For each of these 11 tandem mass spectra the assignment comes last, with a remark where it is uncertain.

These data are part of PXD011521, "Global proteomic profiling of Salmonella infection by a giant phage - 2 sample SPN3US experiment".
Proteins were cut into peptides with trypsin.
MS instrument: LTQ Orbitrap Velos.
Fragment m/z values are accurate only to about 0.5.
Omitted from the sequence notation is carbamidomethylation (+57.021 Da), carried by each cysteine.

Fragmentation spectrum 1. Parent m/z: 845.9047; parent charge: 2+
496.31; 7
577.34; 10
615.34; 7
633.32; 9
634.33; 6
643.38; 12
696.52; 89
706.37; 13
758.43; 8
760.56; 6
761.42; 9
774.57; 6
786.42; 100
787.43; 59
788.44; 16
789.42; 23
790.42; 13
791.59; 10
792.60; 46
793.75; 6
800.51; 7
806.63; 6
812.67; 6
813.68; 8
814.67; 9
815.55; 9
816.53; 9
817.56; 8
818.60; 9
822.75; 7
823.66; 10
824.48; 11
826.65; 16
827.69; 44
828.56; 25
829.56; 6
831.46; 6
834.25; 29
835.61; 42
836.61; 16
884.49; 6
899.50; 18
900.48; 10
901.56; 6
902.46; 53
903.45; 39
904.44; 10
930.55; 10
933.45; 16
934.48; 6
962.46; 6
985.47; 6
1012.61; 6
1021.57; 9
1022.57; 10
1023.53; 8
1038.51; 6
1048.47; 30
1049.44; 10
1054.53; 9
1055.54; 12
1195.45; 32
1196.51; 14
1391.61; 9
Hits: no peptide assigned
Measured neutral mass: 1689.795 Da

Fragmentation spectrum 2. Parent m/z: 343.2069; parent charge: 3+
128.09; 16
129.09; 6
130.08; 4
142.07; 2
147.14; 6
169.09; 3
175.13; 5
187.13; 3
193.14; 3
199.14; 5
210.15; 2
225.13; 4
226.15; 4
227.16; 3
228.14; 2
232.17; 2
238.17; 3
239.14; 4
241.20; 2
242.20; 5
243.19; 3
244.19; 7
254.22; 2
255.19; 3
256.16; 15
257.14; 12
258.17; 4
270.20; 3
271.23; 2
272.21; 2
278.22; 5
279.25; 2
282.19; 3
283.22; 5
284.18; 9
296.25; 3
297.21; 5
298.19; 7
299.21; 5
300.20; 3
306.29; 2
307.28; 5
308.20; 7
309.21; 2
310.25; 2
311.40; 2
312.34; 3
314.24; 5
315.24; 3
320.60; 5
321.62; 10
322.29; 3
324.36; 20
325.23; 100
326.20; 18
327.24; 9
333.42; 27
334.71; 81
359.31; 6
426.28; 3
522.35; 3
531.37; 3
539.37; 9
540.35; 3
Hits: not identified
Measured neutral mass: 1026.599 Da

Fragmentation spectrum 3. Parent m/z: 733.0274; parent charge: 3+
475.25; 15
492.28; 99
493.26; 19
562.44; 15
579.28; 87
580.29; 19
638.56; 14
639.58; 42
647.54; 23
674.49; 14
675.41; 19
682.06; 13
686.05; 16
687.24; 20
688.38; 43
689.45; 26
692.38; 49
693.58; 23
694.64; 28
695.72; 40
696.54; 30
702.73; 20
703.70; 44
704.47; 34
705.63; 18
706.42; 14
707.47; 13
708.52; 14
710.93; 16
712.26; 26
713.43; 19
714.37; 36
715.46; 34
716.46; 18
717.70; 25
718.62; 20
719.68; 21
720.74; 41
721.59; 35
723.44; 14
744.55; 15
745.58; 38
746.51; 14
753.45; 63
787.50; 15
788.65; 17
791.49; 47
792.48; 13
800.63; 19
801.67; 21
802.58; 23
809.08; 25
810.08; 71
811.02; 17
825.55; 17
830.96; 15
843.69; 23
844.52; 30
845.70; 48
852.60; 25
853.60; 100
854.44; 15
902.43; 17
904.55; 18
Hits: no confident match
Measured neutral mass: 2196.060 Da

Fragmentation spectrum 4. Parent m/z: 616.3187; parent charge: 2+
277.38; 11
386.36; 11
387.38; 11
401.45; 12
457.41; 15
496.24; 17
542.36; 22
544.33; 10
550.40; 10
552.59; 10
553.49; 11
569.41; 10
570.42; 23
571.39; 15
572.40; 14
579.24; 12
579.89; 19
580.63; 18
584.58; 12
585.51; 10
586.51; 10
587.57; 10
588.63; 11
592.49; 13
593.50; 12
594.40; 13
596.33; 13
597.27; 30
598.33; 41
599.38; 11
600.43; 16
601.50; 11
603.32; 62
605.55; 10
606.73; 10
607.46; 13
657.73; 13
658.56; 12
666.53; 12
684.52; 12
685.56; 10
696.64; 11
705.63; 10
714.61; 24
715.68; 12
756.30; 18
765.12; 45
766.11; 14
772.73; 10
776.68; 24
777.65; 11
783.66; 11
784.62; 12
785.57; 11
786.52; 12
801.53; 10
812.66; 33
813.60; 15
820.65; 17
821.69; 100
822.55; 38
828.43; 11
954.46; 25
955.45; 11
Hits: not identified
Measured neutral mass: 1230.623 Da

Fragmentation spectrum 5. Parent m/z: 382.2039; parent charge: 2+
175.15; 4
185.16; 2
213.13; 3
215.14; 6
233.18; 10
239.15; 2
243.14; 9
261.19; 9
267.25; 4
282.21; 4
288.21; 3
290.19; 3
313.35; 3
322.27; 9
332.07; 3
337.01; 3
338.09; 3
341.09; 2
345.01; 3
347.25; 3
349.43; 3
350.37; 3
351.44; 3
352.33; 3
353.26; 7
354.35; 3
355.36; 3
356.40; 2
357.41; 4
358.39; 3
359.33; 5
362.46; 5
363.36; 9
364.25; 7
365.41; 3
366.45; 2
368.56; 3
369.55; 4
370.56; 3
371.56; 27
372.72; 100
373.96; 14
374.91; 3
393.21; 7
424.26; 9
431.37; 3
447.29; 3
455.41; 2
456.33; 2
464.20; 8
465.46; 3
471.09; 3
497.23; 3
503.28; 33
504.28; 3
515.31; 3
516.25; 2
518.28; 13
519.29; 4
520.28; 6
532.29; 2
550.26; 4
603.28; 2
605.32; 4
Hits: no peptide assigned
Measured neutral mass: 762.393 Da

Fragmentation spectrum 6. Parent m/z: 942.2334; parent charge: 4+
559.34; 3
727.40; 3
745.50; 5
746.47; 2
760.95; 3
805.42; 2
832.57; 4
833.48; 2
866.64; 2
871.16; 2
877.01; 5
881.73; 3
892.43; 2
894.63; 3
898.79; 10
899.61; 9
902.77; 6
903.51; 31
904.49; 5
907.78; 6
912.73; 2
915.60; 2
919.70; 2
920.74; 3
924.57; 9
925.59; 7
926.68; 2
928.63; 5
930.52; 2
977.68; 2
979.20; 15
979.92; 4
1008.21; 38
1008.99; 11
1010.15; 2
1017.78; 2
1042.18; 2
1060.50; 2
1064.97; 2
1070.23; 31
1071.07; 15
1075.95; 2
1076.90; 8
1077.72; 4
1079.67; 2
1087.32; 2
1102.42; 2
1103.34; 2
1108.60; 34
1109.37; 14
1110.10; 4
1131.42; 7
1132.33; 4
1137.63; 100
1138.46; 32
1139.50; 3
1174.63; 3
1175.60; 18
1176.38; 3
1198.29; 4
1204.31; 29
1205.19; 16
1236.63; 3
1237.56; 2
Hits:
1. GVSLSDWSDLPDTLKPALEAIALHGTEENFALLDK (85%)
Cleavages seen: 6 of 34 | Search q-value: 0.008 | Measured neutral mass: 3764.904 Da
Explained peaks:
979.20: y(27)³⁺
1008.21: y(28)³⁺
1070.23: y(29)³⁺ or b(30)³⁺
1108.60: y(30)³⁺
1137.63: y(31)³⁺
1204.31: y(33)³⁺
1236.63: y(11)
1237.56: y(11) M+1

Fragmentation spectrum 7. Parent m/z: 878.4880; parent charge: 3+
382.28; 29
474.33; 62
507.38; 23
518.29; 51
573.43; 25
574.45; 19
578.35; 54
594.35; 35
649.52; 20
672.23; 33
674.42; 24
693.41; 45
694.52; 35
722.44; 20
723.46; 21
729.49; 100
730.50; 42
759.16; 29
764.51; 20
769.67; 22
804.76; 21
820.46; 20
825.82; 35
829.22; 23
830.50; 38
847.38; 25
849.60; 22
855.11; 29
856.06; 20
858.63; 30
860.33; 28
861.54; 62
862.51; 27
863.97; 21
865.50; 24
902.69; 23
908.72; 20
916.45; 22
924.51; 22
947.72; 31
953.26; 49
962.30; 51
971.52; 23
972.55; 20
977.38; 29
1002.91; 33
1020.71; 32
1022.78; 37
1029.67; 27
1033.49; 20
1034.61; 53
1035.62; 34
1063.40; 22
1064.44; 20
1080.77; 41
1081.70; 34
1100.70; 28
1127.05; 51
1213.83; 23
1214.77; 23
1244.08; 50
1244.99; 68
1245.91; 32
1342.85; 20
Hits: unidentified
Measured neutral mass: 2632.442 Da

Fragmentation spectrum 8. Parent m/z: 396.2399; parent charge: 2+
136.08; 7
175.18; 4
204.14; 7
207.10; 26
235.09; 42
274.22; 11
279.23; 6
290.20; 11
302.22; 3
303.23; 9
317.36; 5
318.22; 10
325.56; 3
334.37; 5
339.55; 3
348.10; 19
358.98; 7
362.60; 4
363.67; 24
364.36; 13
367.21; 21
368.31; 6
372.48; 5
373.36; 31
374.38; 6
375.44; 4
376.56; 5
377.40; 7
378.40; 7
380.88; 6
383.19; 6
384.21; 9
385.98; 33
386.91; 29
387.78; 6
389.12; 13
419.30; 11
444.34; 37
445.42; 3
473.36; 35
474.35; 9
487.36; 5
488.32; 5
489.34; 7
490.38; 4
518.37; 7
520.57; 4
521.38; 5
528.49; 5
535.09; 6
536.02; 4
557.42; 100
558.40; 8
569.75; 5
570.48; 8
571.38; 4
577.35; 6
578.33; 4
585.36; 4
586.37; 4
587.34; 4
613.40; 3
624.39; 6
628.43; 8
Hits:
1. YALAVVR (95%)
Cleavages seen: 6 of 6 | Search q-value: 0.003 | Measured neutral mass: 790.465 Da
Explained peaks:
175.18: y(1)
207.10: a(2)
235.09: b(2)
274.22: y(2)
348.10: b(3)
373.36: y(3)
374.38: y(3) M+1
419.30: b(4)
444.34: y(4)
445.42: y(4) M+1
518.37: b(5)
557.42: y(5)
558.40: y(5) M+1
628.43: y(6)

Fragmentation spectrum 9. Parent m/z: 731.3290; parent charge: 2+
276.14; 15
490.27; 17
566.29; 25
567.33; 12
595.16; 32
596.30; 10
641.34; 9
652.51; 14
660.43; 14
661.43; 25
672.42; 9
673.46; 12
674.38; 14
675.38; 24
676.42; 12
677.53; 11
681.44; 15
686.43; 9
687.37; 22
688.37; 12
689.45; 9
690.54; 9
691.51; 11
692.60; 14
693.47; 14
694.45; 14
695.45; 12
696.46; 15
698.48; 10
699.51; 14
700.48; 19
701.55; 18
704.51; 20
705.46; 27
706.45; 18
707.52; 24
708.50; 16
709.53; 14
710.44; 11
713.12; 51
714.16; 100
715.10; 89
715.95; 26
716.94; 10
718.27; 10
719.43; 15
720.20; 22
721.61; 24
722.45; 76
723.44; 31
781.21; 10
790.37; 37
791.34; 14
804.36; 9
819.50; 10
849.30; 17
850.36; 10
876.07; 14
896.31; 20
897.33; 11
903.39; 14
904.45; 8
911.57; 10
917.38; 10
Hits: no confident match
Measured neutral mass: 1460.643 Da

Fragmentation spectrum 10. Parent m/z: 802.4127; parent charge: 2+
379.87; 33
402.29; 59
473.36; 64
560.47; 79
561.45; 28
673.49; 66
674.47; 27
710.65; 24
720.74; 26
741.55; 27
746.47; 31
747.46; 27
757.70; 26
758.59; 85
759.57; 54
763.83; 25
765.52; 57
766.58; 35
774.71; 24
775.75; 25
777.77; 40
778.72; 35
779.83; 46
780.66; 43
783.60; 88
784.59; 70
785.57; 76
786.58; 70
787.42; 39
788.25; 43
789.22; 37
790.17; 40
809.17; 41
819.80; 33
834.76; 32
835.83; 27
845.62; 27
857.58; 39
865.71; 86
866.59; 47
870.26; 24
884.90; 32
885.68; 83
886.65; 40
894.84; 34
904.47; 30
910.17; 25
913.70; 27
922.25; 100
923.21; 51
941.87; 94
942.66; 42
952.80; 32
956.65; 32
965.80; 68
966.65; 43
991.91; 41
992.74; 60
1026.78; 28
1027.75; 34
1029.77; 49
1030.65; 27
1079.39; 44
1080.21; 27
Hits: no peptide assigned
Measured neutral mass: 1602.811 Da

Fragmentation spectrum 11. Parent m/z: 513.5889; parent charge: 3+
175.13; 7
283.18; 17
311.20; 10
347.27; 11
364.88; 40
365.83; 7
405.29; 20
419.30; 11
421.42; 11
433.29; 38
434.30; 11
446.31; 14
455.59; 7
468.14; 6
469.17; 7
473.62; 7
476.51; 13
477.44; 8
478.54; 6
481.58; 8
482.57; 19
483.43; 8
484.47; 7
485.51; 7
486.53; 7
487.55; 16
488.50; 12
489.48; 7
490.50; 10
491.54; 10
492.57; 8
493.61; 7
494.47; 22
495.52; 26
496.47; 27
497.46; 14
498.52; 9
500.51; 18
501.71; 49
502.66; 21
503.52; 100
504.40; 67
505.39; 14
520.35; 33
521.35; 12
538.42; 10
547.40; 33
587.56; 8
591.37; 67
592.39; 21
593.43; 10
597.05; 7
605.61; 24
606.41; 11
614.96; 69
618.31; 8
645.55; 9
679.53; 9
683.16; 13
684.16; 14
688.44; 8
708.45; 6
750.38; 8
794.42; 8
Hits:
1. YFTDHQSLTVTAR (25%)
Measured neutral mass: 1537.745 Da
Explained peaks:
175.13: y(1)
283.18: a(2)
311.20: b(2)
347.27: y(3)
446.31: y(4)
538.42: b(9)-H2O²⁺
547.40: y(5) or b(9)²⁺
597.05: b(10)²⁺
614.96: y(11)²⁺
683.16: b(12)²⁺
688.44: y(12)²⁺